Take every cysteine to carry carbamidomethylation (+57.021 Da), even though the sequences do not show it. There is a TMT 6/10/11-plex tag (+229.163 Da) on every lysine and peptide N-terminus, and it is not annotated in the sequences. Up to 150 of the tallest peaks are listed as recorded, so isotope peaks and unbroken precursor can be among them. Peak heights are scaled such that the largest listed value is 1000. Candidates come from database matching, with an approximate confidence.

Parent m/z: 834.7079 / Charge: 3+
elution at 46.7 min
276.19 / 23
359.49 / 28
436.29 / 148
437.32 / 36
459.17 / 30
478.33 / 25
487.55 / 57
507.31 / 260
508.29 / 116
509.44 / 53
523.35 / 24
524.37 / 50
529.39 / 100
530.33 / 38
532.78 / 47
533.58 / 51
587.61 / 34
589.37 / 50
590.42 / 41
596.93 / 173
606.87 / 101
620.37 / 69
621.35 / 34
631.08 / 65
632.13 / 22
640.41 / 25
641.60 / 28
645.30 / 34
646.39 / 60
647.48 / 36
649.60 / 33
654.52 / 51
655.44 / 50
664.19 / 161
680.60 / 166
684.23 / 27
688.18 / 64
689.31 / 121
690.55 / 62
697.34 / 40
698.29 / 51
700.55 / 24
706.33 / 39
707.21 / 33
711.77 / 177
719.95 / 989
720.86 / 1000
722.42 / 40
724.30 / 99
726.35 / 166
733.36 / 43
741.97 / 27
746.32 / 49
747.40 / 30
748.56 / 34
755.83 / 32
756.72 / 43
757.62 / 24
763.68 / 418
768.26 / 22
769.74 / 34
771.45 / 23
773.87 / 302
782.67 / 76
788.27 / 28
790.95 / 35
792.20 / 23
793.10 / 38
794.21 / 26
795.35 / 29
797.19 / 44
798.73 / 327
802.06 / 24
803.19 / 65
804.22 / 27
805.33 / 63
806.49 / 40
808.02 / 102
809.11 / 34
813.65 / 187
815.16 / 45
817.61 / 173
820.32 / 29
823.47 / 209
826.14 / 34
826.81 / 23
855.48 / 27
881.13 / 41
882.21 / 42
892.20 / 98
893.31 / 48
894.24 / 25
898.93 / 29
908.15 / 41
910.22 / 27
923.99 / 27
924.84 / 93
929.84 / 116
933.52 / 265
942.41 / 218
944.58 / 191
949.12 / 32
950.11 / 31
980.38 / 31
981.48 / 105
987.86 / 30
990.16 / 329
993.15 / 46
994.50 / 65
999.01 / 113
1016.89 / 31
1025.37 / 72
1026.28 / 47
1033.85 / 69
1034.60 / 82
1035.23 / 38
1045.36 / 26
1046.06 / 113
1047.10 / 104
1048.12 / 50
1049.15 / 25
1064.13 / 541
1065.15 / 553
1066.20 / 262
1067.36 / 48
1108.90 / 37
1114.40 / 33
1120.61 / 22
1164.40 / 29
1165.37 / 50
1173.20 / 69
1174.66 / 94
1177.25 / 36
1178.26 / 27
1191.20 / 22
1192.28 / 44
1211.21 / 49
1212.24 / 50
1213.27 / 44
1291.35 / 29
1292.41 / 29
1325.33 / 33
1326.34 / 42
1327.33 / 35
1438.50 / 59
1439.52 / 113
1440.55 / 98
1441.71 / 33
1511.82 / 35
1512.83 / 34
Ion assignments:
| m/z | ion |
|---|---|
| 276.19 | y2 +TR |
| 436.29 | y3 +C |
| 507.31 | y4 +A |
| 620.37 | y5 +L |
| 529.39 | b3 +EGI |
| 689.31 | b4 +C |
| 719.95 | y13++ or b11++ |
| 437.32 | y3 isotope |
| 508.29 | y4 isotope |
| 530.33 | b3 isotope |
| 621.35 | y5 isotope |
Peptide: EGICGSCAM[+15.9949]NINGGN[+0.9840]TLACTR, probability 0.60 or EGICGSCAM[+15.9949]NIN[+0.9840]GGNTLACTR, probability 0.15

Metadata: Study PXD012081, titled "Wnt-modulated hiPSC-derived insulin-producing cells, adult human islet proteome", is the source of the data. Species of origin: Homo sapiens. Experimental condition: run type: fraction series; material: hiPSC-derived pancreatic endocrine cells and adult pancreatic islets (mixed in TMT pool); extract: basic pH reversed-phase peptide fraction. Digestion of the proteins employed trypsin. The instrument in this experiment was Orbitrap Fusion; ions were fragmented by CID. Expect fragment mass errors of up to 0.5 m/z.